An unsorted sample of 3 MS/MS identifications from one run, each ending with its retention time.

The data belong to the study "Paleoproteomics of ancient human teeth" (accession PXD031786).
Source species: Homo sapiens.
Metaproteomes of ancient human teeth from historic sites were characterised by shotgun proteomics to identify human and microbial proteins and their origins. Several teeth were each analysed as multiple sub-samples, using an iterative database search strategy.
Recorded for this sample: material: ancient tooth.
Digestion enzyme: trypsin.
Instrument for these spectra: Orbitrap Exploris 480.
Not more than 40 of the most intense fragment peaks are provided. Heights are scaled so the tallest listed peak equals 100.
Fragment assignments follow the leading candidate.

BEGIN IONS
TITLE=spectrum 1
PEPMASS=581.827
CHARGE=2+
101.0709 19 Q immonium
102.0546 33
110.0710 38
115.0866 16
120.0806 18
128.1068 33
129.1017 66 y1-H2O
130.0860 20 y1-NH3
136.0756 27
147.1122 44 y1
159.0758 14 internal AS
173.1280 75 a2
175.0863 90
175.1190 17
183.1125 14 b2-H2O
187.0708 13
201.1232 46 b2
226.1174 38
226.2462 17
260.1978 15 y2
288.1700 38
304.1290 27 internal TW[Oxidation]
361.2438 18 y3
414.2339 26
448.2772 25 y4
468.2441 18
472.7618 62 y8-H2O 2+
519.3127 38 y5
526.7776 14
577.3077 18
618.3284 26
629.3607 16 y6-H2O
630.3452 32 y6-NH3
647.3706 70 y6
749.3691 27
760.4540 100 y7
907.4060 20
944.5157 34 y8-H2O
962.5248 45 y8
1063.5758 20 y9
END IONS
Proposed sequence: VTW[Oxidation]IQASTLK
Est. probability: 90%
Other contenders: n/a
RT: 21.3 min

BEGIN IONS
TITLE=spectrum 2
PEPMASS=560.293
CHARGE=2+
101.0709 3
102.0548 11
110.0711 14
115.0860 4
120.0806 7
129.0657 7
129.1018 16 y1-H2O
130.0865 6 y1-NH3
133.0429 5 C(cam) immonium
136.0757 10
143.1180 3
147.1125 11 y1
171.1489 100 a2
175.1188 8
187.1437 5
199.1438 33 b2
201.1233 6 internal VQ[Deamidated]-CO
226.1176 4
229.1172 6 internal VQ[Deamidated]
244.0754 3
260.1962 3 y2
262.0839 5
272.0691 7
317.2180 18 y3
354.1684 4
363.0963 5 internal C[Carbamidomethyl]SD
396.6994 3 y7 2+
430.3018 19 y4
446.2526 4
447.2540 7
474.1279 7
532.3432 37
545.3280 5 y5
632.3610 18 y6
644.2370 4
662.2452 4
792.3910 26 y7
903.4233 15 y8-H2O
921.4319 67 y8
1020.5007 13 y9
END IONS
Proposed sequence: VVQ[Deamidated]C[Carbamidomethyl]SDLGLK
Est. probability: 90%
Other contenders: n/a
RT: 17.3 min

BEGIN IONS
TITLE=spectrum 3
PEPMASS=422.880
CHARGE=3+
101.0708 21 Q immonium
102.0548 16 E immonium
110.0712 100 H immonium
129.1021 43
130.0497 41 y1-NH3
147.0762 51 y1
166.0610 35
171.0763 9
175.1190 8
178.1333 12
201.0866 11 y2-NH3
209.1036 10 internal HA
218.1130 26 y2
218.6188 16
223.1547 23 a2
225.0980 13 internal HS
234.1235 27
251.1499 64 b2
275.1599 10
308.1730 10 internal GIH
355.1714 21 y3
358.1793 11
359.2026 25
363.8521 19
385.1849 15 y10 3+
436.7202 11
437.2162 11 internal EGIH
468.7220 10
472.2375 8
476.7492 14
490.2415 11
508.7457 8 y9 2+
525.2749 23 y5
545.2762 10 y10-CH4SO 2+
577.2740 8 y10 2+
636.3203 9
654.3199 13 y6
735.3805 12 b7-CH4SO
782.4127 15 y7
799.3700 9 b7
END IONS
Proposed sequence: LHSM[Oxidation]KEGIHAQ
Est. probability: 99%
Other contenders: n/a
RT: 5.7 min